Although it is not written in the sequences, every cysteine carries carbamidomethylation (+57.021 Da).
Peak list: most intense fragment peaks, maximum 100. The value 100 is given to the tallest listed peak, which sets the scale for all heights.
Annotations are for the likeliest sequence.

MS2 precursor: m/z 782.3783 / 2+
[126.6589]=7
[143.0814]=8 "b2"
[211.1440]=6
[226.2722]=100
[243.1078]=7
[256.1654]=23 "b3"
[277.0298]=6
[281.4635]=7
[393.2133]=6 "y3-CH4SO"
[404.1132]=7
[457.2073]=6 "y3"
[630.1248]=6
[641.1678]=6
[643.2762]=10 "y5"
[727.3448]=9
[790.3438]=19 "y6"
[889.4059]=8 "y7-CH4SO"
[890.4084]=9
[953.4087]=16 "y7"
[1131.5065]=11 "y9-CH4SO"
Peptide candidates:
- AALLNQYFADM[Oxidation]YK | almost certain, 99%
Mods: oxidation on M11 | Elemental formula: C72H106N16O21S | Calculated monoisotopic mass: 1562.7439 Da | Precursor error: -1.2 ppm | Bonds covered: 6 of 12 | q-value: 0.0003 | Source protein: glutamate--tRNA ligase (CHLRE_11g467547v5, A8JF35) | Residues: 253-265 | Residues whose order the peaks leave open: L4-Q6, A9-D10, M11-K13

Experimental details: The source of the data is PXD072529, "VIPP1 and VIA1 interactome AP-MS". The study covers Synechocystis sp. PCC 6803 and Chlamydomonas reinhardtii. Sample conditions: extract: co-immunoprecipitation eluate, in-gel trypsin digest. Protein cleavage by trypsin. Fragmentation used: HCD.